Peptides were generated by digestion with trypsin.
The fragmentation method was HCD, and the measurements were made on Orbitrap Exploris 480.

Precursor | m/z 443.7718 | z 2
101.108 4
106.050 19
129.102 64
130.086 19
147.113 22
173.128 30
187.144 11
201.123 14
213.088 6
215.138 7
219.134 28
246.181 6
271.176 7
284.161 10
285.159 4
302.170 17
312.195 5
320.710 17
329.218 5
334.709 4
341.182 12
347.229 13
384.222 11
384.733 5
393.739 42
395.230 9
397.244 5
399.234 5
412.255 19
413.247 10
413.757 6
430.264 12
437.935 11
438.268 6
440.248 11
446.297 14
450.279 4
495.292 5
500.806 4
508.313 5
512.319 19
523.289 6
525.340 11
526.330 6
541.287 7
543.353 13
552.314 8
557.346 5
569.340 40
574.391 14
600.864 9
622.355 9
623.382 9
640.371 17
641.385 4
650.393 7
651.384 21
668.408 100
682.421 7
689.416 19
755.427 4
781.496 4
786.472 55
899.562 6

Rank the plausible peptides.
VGKNLGVIS
Conf.: secure
Close rivals: nothing close

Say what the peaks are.
668.41 (b7+), 129.10 (a2+), 569.34 (b6+), 219.13 (y2+), 651.38 (b7-NH3+), 512.32 (b5+), 106.05 (y1+), 201.12 (y2-H2O+), 384.22 (internal-NLGV), 413.25 (internal-GKNL), 552.31 (b6-NH3+), 650.39 (b7-H2O+), 399.23 (b4+), 495.29 (b5-NH3+), 781.50 (b8+), 101.11 (imm. K), 334.71 (b7++)
Likely also present: KSITLPDKVTVK (3+, m/z 443.61): 147.11 (y1+), 246.18 (y2+), 329.22 (b3+), 347.23 (y3+), 430.26 (b4+), 446.30 (y4+), 543.35 (b5+), 574.39 (y5+), 689.42 (y6+), 755.43 (b7+), 786.47 (y7+)